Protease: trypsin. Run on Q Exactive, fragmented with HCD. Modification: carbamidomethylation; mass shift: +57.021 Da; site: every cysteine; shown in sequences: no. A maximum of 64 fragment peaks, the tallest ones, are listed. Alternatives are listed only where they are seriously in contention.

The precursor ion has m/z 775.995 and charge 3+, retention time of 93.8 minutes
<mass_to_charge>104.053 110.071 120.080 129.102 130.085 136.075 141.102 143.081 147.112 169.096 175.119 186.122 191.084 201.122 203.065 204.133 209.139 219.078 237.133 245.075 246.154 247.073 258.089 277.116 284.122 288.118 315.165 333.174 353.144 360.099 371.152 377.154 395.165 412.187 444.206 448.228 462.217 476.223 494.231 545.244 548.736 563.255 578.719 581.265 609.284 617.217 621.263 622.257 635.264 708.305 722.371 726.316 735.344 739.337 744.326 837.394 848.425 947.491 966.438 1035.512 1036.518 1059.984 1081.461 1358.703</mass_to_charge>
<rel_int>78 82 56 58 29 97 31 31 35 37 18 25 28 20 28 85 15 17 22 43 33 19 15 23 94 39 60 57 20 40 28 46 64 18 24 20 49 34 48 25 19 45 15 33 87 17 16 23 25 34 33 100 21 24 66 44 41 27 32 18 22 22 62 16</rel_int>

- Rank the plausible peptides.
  {"EQHVSYPADSMDEDIFEEGK": "99%"}

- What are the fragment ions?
  147.11 y1 +K; 204.13 y2 +G; 333.17 y3 +E; 462.22 y4 +E; 609.28 y5 +F; 722.37 y6 +I; 837.39 y7 +D; 966.44 y8 +E; 1081.46 y9 +D; 395.17 b3 +EQH; 494.23 b4 +V; 581.27 b5 +S; 744.33 b6 +Y; 129.10 y1-H2O; 130.09 y1-NH3; 186.12 y2-H2O; 315.17 y3-H2O; 444.21 y4-H2O; 377.15 b3-H2O; 476.22 b4-H2O; 563.26 b5-H2O; 726.32 b6-H2O; 412.19 b7-H2O(2+); 548.74 b10-H2O(2+); 141.10 int PA-CO; 169.10 int PA; 191.08 int SM-CO; 203.07 int DS; 209.14 int HV-CO; 219.08 int SM; 237.13 int HV; 245.08 int DE; 247.07 int MD; 277.12 int FE; 284.12 int PAD; 360.10 int DED; 371.15 int PADS; 617.22 int PADSMD; 104.05 Imm-M; 110.07 Imm-H; 120.08 Imm-F; 136.08 Imm-Y

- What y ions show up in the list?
  y1, y2, y3, y4, y5, y6, y7, y8 and y9.

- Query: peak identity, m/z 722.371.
  The annotation at m/z 722.371 is y6, which stands for the last 6 residues (IFEEGK), charge 1+.

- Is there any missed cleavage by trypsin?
  None.

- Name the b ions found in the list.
  b3, b4, b5 and b6.